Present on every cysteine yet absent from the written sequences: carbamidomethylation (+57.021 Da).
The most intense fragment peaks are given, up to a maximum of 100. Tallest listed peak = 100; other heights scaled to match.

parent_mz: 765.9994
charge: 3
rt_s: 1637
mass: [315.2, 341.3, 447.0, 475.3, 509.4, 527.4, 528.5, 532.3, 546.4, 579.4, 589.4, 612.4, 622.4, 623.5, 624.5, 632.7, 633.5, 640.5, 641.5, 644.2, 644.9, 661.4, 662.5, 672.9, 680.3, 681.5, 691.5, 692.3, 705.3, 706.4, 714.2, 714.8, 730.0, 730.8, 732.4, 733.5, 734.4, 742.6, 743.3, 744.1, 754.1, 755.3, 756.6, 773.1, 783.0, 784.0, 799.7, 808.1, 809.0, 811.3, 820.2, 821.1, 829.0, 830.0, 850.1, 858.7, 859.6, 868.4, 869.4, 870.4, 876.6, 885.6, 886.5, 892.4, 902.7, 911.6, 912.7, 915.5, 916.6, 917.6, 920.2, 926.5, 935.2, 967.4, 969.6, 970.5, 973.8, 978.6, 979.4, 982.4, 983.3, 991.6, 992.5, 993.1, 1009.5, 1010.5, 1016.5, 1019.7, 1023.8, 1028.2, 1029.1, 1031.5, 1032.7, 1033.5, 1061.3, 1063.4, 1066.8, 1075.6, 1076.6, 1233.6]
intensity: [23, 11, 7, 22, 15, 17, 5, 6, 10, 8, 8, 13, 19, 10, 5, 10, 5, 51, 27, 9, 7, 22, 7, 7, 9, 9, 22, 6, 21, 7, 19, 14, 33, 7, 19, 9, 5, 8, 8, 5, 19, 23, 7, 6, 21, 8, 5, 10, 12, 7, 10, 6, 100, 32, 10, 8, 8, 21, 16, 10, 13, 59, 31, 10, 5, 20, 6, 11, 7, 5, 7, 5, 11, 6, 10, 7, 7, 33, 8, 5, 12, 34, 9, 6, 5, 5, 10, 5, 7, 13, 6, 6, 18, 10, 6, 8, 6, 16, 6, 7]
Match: IQVSVLDCTGCGNCADACPAK
Match probability: 99%
Explained intensity: 49% | Bond coverage: 16 of 20 | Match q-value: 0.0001 | Species: Eubacterium limosum | Precursor neutral mass: 2294.976 Da | Stretches of unproven order: I1-Q2, D7-C8, G12-N13, P19-A20
Ions assigned: 315.2 y3+, 475.3 y4+, 546.4 y5+, 661.4 y6+, 732.4 y7+, 892.4 y8+, 1063.4 y10+, 532.3 y10++, 612.4 y11++, 691.5 y13++, 829.0 y15++, 885.6 y16++, 935.2 y17++, 978.6 y18++, 1028.2 y19++, 341.3 b3+, 527.4 b5+, 640.5 b6+, 915.5 b8+, 1016.5 b9+, 1233.6 b11+, 783.0 b14++, 911.6 b17++, 991.6 b18++, 1075.6 b20++, 969.6 y18-H2O++, 622.4 b6-H2O+, 528.5 b5+ M+1, 641.5 b6+ M+1, 662.5 y6+ M+1, 733.5 y7+ M+1, 916.6 b8+ M+1

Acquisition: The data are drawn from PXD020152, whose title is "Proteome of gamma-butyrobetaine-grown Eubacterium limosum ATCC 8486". The biological material was derived from Eubacterium limosum. Experimental condition: strain: ATCC 8486; genome: CP019962.1; material: cells; treatment: gamma-butyrobetaine as growth substrate; dose: 50 mM; medium: defined anaerobic low salt medium. For digestion, trypsin was used. Spectra were acquired on Orbitrap Fusion. Fragments were measured at unit resolution, so match them within 0.5 m/z.